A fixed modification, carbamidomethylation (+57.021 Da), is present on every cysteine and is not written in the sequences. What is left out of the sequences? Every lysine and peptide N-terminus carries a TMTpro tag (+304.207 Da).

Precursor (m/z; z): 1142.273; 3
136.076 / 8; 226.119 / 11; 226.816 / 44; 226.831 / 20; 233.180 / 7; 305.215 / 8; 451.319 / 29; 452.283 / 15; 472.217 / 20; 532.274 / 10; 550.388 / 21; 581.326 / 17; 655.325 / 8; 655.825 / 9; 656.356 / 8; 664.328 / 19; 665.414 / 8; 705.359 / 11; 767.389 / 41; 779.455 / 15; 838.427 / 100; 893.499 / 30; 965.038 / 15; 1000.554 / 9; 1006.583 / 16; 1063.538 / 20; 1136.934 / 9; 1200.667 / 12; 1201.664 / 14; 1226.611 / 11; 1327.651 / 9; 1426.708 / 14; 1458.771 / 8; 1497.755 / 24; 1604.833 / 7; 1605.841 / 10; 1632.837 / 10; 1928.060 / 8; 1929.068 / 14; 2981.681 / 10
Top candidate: FEGEAPAGYTVAPILFEQGHLNNDVK
Confidence: 0.99
Other possibilities: nothing close
Mods: only the fixed ones; Molecular formula: C144[13C]14H240N34[15N]4O46; Matched intensity: 69%; Backbone bonds with an ion: 17 of 25; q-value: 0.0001; Measured neutral mass: 3423.797 Da
What each peak is:
y1: 451.319
y2: 550.388
y3: 665.414
y4: 779.455
y5: 893.499
y6: 1006.583
y8: 1200.667
y11: 1604.833
y14: 1928.060
b1: 452.283
b2: 581.326
b4: 767.389
b5: 838.427
b8: 1063.538
b9: 1226.611
b10: 1327.651
b11: 1426.708
b12: 1497.755
y9-NH3(2+): 656.356
internal PAG: 226.119
immonium Y: 136.076
intact tag: 305.215
y8 13C: 1201.664
y11 13C: 1605.841
y14 13C: 1929.068

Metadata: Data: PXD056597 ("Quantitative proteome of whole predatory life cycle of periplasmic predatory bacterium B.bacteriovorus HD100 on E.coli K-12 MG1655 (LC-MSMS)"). Organism: Bdellovibrio bacteriovorus HD100. Recorded for this sample: strain: HD100 and K-12 MG1655; material: cell pellet; genotype: wild type; medium: Ca/HEPES buffer. Enzymatic digestion was performed using trypsin. Note that the instrument was Orbitrap Fusion Lumos.